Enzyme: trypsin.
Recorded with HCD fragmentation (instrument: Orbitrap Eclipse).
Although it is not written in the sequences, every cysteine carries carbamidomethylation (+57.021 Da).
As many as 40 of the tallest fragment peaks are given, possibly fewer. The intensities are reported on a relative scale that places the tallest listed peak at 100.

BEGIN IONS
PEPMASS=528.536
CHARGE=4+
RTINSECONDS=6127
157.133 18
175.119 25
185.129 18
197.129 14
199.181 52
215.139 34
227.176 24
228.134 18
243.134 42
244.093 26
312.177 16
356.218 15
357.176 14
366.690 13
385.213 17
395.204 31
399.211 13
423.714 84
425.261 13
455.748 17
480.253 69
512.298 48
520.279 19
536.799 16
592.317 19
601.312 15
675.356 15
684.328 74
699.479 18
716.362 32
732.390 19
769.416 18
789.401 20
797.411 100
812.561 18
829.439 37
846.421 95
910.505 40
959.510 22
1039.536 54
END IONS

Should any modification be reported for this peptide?
None to report.

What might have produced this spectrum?
ATRPEELLELLGGGYSLHR (confidence 0.99)

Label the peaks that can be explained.
y1 at 175.119, int LL-CO at 199.181, int EL-CO at 215.139, int LL at 227.176, int LGG at 228.134, int EL at 243.134, y2 at 312.177, int ELL at 356.218, y6++ at 366.690, y7++ at 395.204, b7++ at 399.211, y8++ at 423.714, y3 at 425.261, b8++ at 455.748, y9++ at 480.253, y4 at 512.298, b9++ at 520.279, y10++ at 536.799, y11-H2O++ at 592.317, y11++ at 601.312, y5 at 675.356, b6 at 684.328, y6 at 732.390, a7 at 769.416, y7 at 789.401, b7 at 797.411, y8 at 846.421, b8 at 910.505, y9 at 959.510, b9 at 1039.536